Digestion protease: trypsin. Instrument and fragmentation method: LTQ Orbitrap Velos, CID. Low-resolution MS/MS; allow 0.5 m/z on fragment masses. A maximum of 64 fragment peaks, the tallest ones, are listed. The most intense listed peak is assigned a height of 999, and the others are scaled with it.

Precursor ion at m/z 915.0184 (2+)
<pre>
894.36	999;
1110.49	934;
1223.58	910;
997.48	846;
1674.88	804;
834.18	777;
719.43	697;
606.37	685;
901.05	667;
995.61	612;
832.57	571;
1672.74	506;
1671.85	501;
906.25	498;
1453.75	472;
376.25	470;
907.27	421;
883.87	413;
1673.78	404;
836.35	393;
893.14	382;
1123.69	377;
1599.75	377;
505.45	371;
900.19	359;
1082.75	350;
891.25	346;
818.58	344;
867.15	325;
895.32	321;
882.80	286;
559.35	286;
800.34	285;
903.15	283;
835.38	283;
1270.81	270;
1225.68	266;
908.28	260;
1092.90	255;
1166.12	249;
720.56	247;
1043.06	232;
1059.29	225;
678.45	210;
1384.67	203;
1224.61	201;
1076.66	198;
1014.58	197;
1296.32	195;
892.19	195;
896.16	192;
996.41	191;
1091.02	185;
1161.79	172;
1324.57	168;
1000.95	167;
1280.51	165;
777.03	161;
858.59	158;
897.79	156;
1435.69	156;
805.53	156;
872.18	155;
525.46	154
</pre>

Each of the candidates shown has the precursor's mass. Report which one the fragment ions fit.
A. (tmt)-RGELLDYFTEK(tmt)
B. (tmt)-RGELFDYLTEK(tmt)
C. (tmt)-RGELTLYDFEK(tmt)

B.

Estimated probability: 98%
Fragment ions: b7 1110.49, b8 1223.58, y6 997.48, y4 719.43, y3 606.37, b5 832.57, p-H2O++ 906.25, b10 1453.75, y1 376.25, y2 505.45, y4 isotope 720.56, b8 isotope 1224.61, b9 1324.57, b10-H2O 1435.69